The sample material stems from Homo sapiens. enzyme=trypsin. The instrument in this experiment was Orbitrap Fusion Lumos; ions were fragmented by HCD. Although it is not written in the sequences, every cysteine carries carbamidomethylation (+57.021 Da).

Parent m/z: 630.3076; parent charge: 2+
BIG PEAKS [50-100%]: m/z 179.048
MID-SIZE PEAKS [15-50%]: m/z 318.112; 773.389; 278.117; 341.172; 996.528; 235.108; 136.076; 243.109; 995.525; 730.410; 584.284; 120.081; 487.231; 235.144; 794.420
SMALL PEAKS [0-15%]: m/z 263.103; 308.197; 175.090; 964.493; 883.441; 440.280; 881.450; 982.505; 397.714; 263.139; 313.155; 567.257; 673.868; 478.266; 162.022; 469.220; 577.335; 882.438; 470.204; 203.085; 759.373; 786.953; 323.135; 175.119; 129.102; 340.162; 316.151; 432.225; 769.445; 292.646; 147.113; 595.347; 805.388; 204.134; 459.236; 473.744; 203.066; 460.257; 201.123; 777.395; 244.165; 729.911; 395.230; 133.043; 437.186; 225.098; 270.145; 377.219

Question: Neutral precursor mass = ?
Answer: Result 1258.601 Da; calc: (m/z − 1.00728) × 2.

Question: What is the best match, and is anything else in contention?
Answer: QNPFPPLSTVC
Conf.: 0.99

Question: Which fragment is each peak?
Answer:
120.081: immonium F
133.043: immonium C(cam)
179.048: y1
225.098: b2-H2O
243.109: b2
278.117: y2
308.197: internal-PPL
323.135: b3-NH3
340.162: b3
395.230: internal-PPLS
459.236: a4
469.220: b4-H2O
470.204: b4-NH3
487.231: b4
567.257: b5-NH3
584.284: b5
595.347: internal-PPLSTV
773.389: y7
777.395: b7-NH3
794.420: b7
881.450: b8
964.493: b9-H2O
982.505: b9

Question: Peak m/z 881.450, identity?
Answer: mz=881.450; ion=b8; description=the first 8 residues (QNPFPPLS), charge 1+

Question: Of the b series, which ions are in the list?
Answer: b2, b3, b4, b5, b7, b8 and b9.